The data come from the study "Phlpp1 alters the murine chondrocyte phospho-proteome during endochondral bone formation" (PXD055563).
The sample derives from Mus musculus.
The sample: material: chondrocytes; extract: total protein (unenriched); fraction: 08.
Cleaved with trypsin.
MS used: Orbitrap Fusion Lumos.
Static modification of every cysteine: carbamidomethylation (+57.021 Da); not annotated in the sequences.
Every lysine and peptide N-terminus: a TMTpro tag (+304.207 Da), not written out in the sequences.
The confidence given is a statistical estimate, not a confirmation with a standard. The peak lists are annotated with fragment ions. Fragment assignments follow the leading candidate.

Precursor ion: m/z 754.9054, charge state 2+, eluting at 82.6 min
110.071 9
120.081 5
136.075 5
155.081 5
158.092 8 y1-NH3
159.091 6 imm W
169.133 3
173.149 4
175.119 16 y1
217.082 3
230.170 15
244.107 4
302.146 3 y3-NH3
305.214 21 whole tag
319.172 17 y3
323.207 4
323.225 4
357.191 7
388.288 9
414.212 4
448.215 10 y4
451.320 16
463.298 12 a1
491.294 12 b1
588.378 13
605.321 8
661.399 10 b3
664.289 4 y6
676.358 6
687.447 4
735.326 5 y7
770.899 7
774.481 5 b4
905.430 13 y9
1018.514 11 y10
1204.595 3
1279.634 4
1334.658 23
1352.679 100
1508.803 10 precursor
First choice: WIGLASEEGSR (prob. 99%)
Modified residues: only the fixed ones | Elemental formula: C60[13C]7H106N16[15N]2O21 | Theoretical neutral mass: 1507.7955 Da | Precursor mass error: +0.5 ppm | Cleavages seen: 8 of 10 | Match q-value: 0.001 | Protein: C-type mannose receptor 2 (Mrc2, Q64449) | Residues: 1183-1193